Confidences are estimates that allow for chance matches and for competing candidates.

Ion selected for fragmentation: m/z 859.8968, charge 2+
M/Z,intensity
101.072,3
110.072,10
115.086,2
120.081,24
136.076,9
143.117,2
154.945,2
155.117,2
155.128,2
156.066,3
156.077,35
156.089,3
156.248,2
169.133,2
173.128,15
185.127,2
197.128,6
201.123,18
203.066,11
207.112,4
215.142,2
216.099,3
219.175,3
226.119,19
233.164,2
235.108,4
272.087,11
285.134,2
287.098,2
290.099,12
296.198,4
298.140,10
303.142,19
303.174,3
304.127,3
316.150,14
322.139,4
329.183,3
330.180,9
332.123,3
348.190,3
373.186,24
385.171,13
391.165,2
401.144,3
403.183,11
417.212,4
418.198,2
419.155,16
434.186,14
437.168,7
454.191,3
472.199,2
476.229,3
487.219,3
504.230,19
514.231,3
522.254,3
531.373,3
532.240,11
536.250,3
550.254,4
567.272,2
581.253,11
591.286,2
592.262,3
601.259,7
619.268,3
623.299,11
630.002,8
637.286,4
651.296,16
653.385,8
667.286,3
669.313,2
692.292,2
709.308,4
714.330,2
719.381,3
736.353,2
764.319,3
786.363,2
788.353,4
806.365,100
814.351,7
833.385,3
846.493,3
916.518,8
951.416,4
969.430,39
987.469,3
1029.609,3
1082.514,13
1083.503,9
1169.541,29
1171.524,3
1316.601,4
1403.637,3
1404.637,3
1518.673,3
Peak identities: 156.077 -> y1, 303.142 -> y2, 434.186 -> y3, 581.253 -> y4, 709.308 -> y5, 806.365 -> y6, 969.430 -> y7, 1082.514 -> y8, 1169.541 -> y9, 1316.601 -> y10, 1403.637 -> y11, 1518.673 -> y12, 201.123 -> b2, 316.150 -> b3, 403.183 -> b4, 550.254 -> b5, 637.286 -> b6, 285.134 -> y2-H2O, 692.292 -> y5-NH3, 298.140 -> b3-H2O, 385.171 -> b4-H2O, 532.240 -> b5-H2O, 619.268 -> b6-H2O, 173.128 -> a2, 522.254 -> a5, 203.066 -> int. SD, 207.112 -> int. SF-CO, 226.119 -> int. PQ, 235.108 -> int. SF, 272.087 -> int. SDS-H2O, 290.099 -> int. SDS, 304.127 -> int. SFS-H2O, 322.139 -> int. SFS, 330.180 -> int. FSL-H2O, 348.190 -> int. FSL, 373.186 -> int. PQF, 437.168 -> int. SDSF, 504.230 -> int. PQFM, 536.250 -> int. YPQF, 651.296 -> int. PQFMF, 101.072 -> immonium Q, 110.072 -> immonium H, 120.081 -> immonium F, 136.076 -> immonium Y, 1404.637 -> y11 iso1
Sequences that fit:
1. LSDSFSLYPQFMFH (99%)
Molecular formula: C82H111N17O22S
Calculated mass: 1717.7810 Da
Precursor error: -1.2 ppm
Cleavages seen: 12 of 13
Species: Homo sapiens
Observed mass: 1717.779 Da
Order not shown by the fragments: L1-S2

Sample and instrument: Sampled organism(s): Homo sapiens. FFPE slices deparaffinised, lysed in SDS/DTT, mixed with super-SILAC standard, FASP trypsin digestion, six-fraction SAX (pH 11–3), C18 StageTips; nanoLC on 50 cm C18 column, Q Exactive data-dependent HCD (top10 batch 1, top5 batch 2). The sample: material: formalin-fixed paraffin-embedded tumor tissue; clinical group: diffuse large B-cell lymphoma; mixed: patient tumor and super-SILAC cell line standard; extract: tryptic peptides, strong anion exchange fractionation. Fragmented by HCD.